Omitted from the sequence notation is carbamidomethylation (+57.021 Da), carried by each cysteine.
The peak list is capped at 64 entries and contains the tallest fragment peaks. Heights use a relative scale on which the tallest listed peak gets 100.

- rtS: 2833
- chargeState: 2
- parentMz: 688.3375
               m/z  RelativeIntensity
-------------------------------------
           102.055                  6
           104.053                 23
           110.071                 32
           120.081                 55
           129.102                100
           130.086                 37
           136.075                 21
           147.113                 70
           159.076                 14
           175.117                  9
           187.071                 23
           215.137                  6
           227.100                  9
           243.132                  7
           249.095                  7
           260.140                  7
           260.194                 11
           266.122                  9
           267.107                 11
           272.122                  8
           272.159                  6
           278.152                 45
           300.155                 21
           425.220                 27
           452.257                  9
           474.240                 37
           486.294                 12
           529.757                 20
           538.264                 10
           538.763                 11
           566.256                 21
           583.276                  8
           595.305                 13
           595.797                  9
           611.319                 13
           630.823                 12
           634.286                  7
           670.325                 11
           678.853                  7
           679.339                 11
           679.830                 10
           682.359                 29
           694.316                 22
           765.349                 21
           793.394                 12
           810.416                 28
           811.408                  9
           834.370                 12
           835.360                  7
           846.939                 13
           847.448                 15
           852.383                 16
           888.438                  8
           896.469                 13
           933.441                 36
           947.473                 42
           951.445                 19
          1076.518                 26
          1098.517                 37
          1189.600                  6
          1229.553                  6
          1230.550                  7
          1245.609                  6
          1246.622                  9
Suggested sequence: DAIEHQASVFMK
Estimated confidence: 99%
Matched intensity: 82% | Cleavages seen: 11 of 11 | From protein: Eukaryotic translation initiation factor 3 subunit L (100114220, A0A7M7G384)
Peaks accounted for:
- y1, 147.113
- y2, 278.152
- y3, 425.220
- y5, 611.319
- y6, 682.359
- y7, 810.416
- y8, 947.473
- y8++, 474.240
- y9, 1076.518
- y9++, 538.763
- y10, 1189.600
- y10++, 595.305
- y11++, 630.823
- b2, 187.071
- b3, 300.155
- b5, 566.256
- b6, 694.316
- b7, 765.349
- b8, 852.383
- b9, 951.445
- b10, 1098.517
- b11, 1229.553
- y1-H2O, 129.102
- y1-NH3, 130.086
- y2-H2O, 260.140
- y7-NH3, 793.394
- y9-H2O++, 529.757
- b8-H2O, 834.370
- b8-NH3, 835.360
- b9-H2O, 933.441
- a2, 159.076
- a3, 272.159
- a5, 538.264
- int. IE-CO, 215.137
- int. IE, 243.132
- int. EH-H2O, 249.095
- int. HQ, 266.122
- int. EH, 267.107
- immonium E, 102.055
- immonium M, 104.053
- immonium H, 110.071
- immonium F, 120.081
- b11 M+1, 1230.550

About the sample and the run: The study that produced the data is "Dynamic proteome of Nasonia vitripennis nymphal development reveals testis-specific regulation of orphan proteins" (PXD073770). The sample was taken from Nasonia vitripennis. Protease: trypsin. Data were collected on Q Exactive HF.